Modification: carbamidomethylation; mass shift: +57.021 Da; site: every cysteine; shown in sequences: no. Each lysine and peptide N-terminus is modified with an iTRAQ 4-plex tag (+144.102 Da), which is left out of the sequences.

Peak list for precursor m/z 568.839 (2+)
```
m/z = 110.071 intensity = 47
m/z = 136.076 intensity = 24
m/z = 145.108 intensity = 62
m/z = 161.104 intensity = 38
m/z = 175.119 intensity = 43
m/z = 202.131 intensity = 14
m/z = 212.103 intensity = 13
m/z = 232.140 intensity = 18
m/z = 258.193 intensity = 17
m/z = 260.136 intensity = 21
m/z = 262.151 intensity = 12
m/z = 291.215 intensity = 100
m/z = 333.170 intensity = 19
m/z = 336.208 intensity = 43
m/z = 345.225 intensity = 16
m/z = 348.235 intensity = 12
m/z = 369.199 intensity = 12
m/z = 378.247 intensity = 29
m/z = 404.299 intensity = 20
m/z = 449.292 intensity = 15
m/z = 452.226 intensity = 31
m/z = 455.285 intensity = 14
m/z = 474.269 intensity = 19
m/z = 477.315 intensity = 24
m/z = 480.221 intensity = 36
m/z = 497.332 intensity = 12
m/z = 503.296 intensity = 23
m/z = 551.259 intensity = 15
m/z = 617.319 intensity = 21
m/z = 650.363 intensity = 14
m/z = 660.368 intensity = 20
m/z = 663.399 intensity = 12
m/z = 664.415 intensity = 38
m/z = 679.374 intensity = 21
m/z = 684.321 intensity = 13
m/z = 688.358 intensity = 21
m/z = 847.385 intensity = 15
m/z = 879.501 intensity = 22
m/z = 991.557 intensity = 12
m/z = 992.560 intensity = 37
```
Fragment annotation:
tag ion: 145.108
b1: 258.193
y1: 291.215
b2: 345.225
y2: 378.247
y3: 477.315
b5: 660.368
y5: 679.374
Peptide: LSLSDVSK (confident, 99%)
Formula: C44[13C]6H89N11[15N]2O16 | Explained intensity: 29% | From protein: Regulator of G-protein signaling 22 (Rgs22, G3UYX5) | Taxon: Mus musculus | Measured neutral mass: 1135.663 Da

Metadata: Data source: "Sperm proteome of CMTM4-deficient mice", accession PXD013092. This one is from Mus musculus. Sample conditions: material: sperm; itraq mix: Cmtm4 knockout and wild type. Proteolytic enzyme: trypsin. MS/MS acquired on Q Exactive.